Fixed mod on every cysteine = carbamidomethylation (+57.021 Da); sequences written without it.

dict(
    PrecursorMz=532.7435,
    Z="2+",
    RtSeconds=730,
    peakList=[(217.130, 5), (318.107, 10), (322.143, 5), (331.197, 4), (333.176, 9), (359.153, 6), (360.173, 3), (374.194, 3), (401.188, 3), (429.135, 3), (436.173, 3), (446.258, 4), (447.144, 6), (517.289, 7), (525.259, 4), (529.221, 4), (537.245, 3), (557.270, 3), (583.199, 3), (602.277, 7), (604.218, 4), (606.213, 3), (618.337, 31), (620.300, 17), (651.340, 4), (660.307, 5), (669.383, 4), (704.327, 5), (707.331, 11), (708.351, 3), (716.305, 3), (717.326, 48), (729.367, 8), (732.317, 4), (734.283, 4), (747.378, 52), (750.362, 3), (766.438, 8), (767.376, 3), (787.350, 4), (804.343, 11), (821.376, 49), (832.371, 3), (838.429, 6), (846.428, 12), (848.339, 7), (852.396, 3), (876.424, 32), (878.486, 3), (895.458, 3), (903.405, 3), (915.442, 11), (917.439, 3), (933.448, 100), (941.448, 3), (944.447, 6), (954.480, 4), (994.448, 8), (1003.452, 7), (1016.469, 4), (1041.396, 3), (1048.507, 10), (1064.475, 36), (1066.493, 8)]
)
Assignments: {"b3": 318.11, "y3": 333.18, "y7++": 374.19, "b4-H2O": 429.14, "y4": 446.26, "b4": 447.14, "y5": 517.29, "y6": 618.34, "y7-H2O": 729.37, "b7": 732.32, "y7": 747.38, "y8": 876.42, "y9-H2O": 915.44, "y9": 933.45}
Proposed sequence: MGEETAIDAK
Estimated probability: 0.99
Modifications: none; Mass error: -12.3 ppm; Explained intensity: 43%; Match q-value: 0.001; From protein: Eukaryotic translation initiation factor 5A (PDIGIT_LOCUS4281, A0A9W4UBJ8); Organism: Periconia digitata; Precursor neutral mass: 1063.472 Da

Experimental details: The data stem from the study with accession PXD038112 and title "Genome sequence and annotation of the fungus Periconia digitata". The material is from Periconia digitata. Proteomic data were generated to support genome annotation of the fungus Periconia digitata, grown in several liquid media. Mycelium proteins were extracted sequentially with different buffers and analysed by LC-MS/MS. Sample details: strain: Y3 (CNCM I-4278); material: mycelium. Digestion: trypsin. Instrument = timsTOF Pro.